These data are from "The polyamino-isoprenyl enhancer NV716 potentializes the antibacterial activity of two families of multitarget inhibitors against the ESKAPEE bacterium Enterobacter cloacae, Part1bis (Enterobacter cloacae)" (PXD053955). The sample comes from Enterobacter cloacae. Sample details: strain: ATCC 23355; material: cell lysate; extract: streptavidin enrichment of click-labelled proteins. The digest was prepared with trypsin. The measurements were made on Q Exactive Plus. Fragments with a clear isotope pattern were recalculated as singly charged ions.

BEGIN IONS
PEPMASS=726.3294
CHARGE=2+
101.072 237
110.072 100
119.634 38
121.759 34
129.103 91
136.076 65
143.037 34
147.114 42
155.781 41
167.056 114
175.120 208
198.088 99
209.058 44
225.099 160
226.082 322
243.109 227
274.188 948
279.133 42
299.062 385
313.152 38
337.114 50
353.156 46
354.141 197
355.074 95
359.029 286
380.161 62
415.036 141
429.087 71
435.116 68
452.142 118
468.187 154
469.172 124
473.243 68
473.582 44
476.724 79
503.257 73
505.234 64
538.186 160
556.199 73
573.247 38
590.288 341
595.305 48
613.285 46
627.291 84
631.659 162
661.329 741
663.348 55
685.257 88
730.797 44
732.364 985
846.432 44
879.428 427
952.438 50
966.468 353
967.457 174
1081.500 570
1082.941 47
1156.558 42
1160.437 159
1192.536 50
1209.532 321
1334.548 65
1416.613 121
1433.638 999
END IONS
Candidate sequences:
1) QNQDSFAASNDVR	near certain
PTMs: none
Elemental formula: C58H90N20O24
Matched intensity: 55%
Backbone bonds with an ion: 10 of 12
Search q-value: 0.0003
Source protein: Methyl-accepting chemotaxis protein II (tar, A0A7H8UFM5)
Protein's organism: Enterobacter cloacae
Stretches of unproven order: Q1-N2, N10-D11
Marked peaks: {"101.072": "a1", "175.120": "y1", "225.099": "b2-H2O", "226.082": "b2-NH3", "243.109": "b2", "274.188": "y2", "353.156": "b3-H2O", "354.141": "b3-NH3", "468.187": "b4-H2O", "469.172": "b4-NH3", "503.257": "y4", "556.199": "b5-NH3", "590.288": "y5", "661.329": "y6", "732.364": "y7", "879.428": "y8", "966.468": "y9", "1081.500": "y10", "1192.536": "y11-NH3"}